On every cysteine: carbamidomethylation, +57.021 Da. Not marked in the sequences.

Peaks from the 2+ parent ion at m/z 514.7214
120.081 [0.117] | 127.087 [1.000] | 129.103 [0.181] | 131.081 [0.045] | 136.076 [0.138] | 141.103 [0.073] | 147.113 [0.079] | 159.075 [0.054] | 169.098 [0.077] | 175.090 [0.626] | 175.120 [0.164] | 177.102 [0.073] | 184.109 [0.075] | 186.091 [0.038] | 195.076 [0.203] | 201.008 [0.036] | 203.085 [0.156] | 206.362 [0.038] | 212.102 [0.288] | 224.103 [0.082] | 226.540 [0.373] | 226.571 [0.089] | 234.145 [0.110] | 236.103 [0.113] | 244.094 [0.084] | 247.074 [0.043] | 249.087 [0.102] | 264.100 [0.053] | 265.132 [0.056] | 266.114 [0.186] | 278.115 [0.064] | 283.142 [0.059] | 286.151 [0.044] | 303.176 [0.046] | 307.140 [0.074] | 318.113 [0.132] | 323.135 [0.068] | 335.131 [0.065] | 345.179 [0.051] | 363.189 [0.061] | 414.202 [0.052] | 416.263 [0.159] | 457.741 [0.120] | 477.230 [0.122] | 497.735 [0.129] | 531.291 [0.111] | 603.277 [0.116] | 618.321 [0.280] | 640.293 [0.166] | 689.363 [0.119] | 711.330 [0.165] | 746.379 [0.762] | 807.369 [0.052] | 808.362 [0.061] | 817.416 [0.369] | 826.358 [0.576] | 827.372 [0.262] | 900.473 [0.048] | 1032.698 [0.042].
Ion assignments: y1+ +K (147.113), y2+ +S (234.145), y3+ +E (363.189), y4+ +N (477.230), y5+ +Y (640.293), y6+ +A (711.330), y7+ +D (826.358), b2+ +AM (203.085), b3+ +D (318.113), y1-H2O+ (129.103), y3-H2O+ (345.179), a2+ (175.090), Y immonium (136.076)
Likeliest peptide: AMDAYNESK
Confidence: almost certain
Modifications: none; Chemical formula: C42H65N11O17S; Monoisotopic mass: 1027.4281 Da; Mass error: +0.2 ppm; Matched intensity: 28%; Backbone bonds with an ion: 7 of 8; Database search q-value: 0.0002; Order not fixed by the main ion series: A1-M2
Apparently also in the isolation window: NPAGASDLQR, 2+, precursor 514.76. Ions: y1+ (175.120), b2+ (212.102), b3+ (283.142), y2+ (303.176), y3+ (416.263), y4+ (531.291), y5+ (618.321), y6+ (689.363), y7+ (746.379), y8+ (817.416)

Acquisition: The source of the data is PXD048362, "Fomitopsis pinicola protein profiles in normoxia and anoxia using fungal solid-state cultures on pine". The sample was obtained from Fomitopsis pinicola. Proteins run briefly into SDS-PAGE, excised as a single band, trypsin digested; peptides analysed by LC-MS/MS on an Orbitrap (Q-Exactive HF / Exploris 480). Peptides were generated by digestion with trypsin. Instrument | Orbitrap Exploris 480.